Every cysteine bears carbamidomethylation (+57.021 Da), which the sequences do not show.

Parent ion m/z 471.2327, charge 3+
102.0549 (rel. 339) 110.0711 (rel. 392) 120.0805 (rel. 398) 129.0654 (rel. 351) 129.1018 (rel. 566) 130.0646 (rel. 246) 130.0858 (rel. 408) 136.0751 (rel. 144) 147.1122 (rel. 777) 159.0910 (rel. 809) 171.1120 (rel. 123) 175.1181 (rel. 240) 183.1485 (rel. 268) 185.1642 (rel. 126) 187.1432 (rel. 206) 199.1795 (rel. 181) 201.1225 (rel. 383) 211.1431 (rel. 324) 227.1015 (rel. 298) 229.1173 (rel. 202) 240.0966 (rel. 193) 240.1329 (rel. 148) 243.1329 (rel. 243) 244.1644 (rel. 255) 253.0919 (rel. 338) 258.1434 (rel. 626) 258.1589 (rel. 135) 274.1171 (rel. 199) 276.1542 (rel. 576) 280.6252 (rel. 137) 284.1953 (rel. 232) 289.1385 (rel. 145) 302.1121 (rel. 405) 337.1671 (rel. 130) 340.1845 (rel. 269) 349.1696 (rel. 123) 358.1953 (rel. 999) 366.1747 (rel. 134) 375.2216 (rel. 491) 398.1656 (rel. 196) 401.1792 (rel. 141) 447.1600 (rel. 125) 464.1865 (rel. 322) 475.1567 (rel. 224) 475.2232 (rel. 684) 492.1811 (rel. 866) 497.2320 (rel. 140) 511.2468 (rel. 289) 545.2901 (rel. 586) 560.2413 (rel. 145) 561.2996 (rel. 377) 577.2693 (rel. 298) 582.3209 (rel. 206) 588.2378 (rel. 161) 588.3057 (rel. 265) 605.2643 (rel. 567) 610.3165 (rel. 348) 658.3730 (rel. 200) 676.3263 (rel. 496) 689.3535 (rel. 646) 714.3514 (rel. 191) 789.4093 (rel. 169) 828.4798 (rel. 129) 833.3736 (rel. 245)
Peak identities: 358.20 [y3-17], 492.18 [b4-18], 159.09 [W immonium], 147.11 [y1], 258.14 [y2-18], 276.15 [y2], 605.26 [b5-18], 129.10 [y1-18], 676.33 [y5], 375.22 [y3], 130.09 [y1-17], 302.11 [internal-DW], 110.07 [H immonium], 201.12 [internal-ID-28], 561.30 [y4], 102.05 [a1], 253.09 [internal-DH], 833.37 [b7-18], 229.12 [internal-ID], 274.12 [internal-DW-28], 240.10 [b2-18], 789.41 [y6], 401.18 [internal-DWV], 366.17 [internal-DHI]
Putative IDs: {"EQDHIIDWVEK": "99%"}
Modifications: none
Chemical formula: C63H94N16O21
Monoisotopic mass: 1410.6779 Da
Matched intensity: 52%
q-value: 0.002
From protein: ATP synthase subunit b (LOC116289909, A0A6P8HAR8)
Position in protein: 202-212
Neutral mass: 1410.676 Da
Order taken from the database: E1-I5

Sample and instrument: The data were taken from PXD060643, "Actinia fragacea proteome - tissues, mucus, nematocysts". Derived from Actinia fragacea. Recorded for this sample: extract: SDT buffer protein extract, trypsin digest. The digesting enzyme was trypsin. Instrument = Q Exactive HF; fragmentation = HCD.